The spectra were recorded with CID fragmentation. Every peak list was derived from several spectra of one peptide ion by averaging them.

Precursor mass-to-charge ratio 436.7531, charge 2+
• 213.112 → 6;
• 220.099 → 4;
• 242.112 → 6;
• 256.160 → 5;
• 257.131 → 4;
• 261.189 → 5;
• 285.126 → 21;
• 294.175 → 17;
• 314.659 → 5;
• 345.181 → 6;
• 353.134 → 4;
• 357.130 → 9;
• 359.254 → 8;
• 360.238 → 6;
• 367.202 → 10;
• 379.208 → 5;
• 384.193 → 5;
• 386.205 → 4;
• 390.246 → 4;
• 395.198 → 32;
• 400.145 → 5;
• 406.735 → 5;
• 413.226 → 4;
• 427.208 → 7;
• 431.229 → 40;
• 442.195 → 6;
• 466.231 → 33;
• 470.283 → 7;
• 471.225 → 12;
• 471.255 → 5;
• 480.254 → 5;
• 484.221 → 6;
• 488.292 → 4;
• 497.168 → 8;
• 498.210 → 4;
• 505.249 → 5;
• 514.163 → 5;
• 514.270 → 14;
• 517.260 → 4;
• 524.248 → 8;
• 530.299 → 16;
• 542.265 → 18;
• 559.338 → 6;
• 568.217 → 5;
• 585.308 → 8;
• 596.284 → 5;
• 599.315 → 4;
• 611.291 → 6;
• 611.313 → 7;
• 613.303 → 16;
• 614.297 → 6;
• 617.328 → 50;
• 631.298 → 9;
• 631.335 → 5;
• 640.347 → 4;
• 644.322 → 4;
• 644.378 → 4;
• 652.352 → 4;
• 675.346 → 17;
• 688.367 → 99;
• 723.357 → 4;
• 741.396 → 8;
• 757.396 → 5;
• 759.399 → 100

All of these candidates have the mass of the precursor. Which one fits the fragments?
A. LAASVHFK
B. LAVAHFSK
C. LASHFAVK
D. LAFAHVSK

A: LAASVHFK.

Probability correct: 99%
Fragment matches: {"y_7": 759.399, "y_6": 688.367, "y_5": 617.328, "y_3": 431.229, "internal ASVH": 395.198, "internal HF": 285.126, "y_2": 294.175, "y_4": 530.299, "internal SVHF": 471.225, "y_7-H2O": 741.396, "b_3": 256.160, "internal VHF": 384.193, "internal HF-CO": 257.131, "y_3-H2O": 413.226, "y_5-H2O": 599.315}